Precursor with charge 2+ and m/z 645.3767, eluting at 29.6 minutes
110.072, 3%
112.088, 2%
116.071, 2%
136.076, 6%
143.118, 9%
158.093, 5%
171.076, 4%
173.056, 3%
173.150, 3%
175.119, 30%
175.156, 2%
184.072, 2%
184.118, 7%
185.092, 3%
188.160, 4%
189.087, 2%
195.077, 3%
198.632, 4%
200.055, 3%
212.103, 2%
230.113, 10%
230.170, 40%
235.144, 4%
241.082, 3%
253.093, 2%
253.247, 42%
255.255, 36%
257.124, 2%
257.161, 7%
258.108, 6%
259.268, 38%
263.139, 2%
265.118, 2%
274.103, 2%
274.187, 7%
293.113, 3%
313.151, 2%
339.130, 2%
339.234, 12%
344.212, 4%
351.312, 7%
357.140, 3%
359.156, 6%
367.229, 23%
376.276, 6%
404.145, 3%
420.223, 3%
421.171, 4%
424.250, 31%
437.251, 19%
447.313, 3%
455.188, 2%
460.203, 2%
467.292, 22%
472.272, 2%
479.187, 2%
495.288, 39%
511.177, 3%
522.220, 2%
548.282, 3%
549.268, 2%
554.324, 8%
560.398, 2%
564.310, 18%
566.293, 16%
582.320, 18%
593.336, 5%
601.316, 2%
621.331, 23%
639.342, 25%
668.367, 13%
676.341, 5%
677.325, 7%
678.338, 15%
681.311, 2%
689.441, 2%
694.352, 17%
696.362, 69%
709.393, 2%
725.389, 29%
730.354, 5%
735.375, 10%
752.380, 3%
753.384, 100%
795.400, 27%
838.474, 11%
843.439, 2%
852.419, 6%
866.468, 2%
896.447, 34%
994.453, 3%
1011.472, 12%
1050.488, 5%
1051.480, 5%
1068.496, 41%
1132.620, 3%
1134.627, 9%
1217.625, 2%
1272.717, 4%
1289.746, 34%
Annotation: 376.28 = y1 +K[TMT6plex], 447.31 = y2 +A, 560.40 = y3 +I, 689.44 = y4 +E, 344.21 = b1 +[TMT6plex]-N, 472.27 = b2 +Q, 601.32 = b3 +E, 730.35 = b4 +E, 843.44 = b5 +I, 1289.75 = precursor, 230.17 = cleaved tag
Rank 1: [TMT6plex]-NQEEIAK[TMT6plex]
Conf.: fairly high
Not ruled out: nothing close
Mods: a TMT 6/10/11-plex tag on the N-terminus and a TMT 6/10/11-plex tag on K7
Theoretical neutral mass: 1288.7393 Da
Explained intensity: 9%
Observed mass: 1288.739 Da

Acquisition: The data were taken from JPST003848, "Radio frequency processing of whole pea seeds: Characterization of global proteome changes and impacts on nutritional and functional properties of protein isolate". The sample derives from Lathyrus oleraceus subsp. oleraceus. The sample: material: seed protein isolate. The protein sample was treated with trypsin for digestion. The mass spectrometer used for acquisition was Q Exactive.